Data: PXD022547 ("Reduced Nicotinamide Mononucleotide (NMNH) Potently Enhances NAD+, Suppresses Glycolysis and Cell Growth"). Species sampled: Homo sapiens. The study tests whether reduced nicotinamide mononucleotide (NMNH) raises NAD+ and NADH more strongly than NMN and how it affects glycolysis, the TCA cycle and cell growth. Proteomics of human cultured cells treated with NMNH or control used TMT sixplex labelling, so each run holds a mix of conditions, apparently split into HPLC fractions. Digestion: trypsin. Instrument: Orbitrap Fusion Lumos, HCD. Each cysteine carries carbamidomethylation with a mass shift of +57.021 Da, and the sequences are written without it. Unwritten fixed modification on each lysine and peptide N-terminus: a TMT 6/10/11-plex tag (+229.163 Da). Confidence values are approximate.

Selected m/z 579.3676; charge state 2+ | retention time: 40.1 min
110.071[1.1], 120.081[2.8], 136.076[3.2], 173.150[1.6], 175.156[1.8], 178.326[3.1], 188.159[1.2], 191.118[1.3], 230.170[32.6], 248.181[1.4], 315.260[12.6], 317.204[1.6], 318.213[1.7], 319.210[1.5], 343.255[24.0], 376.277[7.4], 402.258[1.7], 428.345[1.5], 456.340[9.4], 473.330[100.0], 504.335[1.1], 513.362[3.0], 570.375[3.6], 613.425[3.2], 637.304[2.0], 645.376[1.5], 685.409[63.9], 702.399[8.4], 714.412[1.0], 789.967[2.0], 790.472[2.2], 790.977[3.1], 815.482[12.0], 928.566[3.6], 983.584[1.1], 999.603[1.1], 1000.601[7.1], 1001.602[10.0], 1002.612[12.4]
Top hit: IIGGDPK
Confidence: 99%
Modifications: only the fixed ones
Elemental formula: C47[13C]8H94N10[15N]2O14
Monoisotopic mass: 1156.7222 Da
Precursor mass error: -1.3 ppm
Explained intensity: 79%
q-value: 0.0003
Protein: WD repeat-containing protein 1 (WDR1, O75083)
Location: 22-28
Peak identities:
110.071[1.1] [?], 120.081[2.8] [?], 136.076[3.2] [?], 173.150[1.6] [?], 175.156[1.8] [?], 178.326[3.1] [?], 188.159[1.2] [?], 191.118[1.3] [?], 230.170[32.6] [cleaved tag], 248.181[1.4] [?], 315.260[12.6] [a1], 317.204[1.6] [?], 318.213[1.7] [?], 319.210[1.5] [?], 343.255[24.0] [b1], 376.277[7.4] [y1], 402.258[1.7] [?], 428.345[1.5] [a2], 456.340[9.4] [b2], 473.330[100.0] [y2], 504.335[1.1] [?], 513.362[3.0] [b3], 570.375[3.6] [b4], 613.425[3.2] [?], 637.304[2.0] [?], 645.376[1.5] [y4], 685.409[63.9] [b5], 702.399[8.4] [y5], 714.412[1.0] [?], 789.967[2.0] [?], 790.472[2.2] [?], 790.977[3.1] [?], 815.482[12.0] [y6], 928.566[3.6] [?], 983.584[1.1] [?], 999.603[1.1] [?], 1000.601[7.1] [?], 1001.602[10.0] [?], 1002.612[12.4] [?]